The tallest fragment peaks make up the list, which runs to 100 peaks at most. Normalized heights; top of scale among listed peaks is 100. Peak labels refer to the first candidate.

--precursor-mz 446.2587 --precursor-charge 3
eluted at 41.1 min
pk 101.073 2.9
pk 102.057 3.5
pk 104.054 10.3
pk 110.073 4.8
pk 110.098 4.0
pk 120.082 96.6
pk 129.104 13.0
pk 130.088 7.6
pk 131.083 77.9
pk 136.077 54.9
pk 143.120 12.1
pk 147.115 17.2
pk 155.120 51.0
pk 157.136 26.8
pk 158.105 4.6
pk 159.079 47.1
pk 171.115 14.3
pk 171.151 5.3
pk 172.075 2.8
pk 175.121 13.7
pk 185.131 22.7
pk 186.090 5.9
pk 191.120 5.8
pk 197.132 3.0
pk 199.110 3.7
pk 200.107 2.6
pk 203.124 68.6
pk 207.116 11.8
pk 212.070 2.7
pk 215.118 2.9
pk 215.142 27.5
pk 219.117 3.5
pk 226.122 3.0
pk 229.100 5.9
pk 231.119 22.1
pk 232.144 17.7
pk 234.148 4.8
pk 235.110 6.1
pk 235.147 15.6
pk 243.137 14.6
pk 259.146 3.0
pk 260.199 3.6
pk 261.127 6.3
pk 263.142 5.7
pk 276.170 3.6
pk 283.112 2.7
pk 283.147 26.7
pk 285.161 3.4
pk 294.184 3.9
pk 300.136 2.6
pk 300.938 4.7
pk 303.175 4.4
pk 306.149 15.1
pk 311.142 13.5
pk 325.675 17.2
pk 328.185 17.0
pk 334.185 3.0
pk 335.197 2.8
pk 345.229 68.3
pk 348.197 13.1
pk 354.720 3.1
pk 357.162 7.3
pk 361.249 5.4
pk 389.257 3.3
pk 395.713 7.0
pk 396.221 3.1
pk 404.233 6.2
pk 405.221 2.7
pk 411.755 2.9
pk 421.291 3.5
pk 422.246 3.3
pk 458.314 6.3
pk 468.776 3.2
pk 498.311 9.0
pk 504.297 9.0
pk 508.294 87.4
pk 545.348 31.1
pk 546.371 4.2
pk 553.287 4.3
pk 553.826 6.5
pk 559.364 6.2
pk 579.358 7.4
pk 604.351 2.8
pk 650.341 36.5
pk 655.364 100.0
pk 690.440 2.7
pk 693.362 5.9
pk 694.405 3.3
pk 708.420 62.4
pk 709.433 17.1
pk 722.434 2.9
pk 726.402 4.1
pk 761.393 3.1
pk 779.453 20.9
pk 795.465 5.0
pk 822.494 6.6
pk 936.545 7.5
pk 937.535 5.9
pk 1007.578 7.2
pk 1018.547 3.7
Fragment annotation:
203.124	a2
231.119	b2
147.115	y1
129.104	y1-18
104.054	imm M
504.297	y9^2
498.311	y4
130.088	y1-17
936.545	y8
1007.578	y9
822.494	y7
553.826	y10^2
361.249	y3
110.073	imm H
260.199	y2
468.776	y8^2
411.755	y7^2
690.440	y6-18
Proposed sequence: VMVANNPLHTLK (90%)
Mods: none | Elemental formula: C59H101N17O16S | Theoretical neutral mass: 1335.7333 Da | Precursor mass error: +15.7 ppm | Explained intensity: 14% | Backbone bonds with an ion: 8 of 11 | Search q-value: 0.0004 | Protein match: Cytochrome d ubiquinol oxidase subunit II (cydB, A0AB35G054) | Location: 279-290 | Protein's organism: Leuconostoc gelidum | Neutral mass: 1335.754 Da

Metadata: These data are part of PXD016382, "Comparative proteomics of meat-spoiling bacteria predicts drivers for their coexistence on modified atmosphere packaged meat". The proteins underwent trypsin digestion. For these measurements the instrument was Q Exactive HF-X and fragmentation was done by HCD.